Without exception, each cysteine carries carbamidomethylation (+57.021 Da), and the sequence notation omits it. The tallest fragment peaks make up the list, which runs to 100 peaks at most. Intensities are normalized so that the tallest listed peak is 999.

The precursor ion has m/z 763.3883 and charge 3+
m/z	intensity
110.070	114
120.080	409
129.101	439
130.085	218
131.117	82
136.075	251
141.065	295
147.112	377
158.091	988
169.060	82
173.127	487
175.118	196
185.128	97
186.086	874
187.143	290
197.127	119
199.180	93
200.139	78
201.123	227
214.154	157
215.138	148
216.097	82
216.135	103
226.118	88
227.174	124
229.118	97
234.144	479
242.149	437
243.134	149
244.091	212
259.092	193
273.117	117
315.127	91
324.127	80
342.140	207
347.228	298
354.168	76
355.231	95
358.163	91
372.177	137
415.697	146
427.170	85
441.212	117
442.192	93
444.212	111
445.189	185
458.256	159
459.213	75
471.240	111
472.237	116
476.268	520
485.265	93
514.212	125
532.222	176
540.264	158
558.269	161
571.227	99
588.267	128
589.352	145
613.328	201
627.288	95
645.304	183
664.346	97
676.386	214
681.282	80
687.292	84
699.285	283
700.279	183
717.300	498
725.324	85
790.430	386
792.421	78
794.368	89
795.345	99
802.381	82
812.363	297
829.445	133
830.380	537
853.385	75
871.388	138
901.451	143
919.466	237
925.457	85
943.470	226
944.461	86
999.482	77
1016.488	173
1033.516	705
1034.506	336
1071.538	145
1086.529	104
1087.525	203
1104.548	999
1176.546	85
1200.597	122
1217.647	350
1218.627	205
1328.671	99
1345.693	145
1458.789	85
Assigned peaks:
ion	m/z
y10+	1104.548
a2+	158.091
b2+	186.086
y9+	1033.516
b8+	830.380
y4+	476.268
b7+	717.300
SI-CO internal	173.127
y2+	234.144
y1-H2O+	129.101
IQ internal	242.149
y7+	790.430
y1+	147.112
y11+	1217.647
y3+	347.228
b8-H2O+	812.363
b7-H2O+	699.285
y8+	919.466
SI internal	201.123
b9+	943.470
y1-NH3+	130.085
y6+	676.386
NE internal	244.091
b4-H2O+	342.140
y10-NH3+	1087.525
EE internal	259.092
SVEE internal	445.189
b7-NH3+	700.279
y9-NH3+	1016.488
y4-H2O+	458.256
IQ-CO internal	214.154
EI internal	243.134
EI-CO internal	215.138
y12+	1345.693
b10+	1071.538
y5+	589.352
y8-H2O+	901.451
EEI internal	372.177
b6+	588.267
II internal	227.174
y11-NH3+	1200.597
b3+	273.117
b5-H2O+	441.212
VEEI internal	471.240
y10-H2O+	1086.529
y2-H2O+	216.135
y12-NH3+	1328.671
b6-NH3+	571.227
y12-H2O++	664.346
VE internal	229.118
IA internal	185.128
IIQ internal	355.231
II-CO internal	199.180
b5-NH3+	442.192
ANE internal	315.127
b9-H2O+	925.457
y13+	1458.789
b2-NH3+	169.060
NE-CO internal	216.097
b5+	459.213
Leading candidate: NASSVEEIIQIANENSIELSK (firm)
Elemental formula: C96H162N26O38
Precursor mass error: -4.9 ppm
Bonds covered: 18 of 20
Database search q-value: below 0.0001

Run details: The digestion used trypsin. Spectra from Orbitrap Exploris 480, fragmentation method HCD.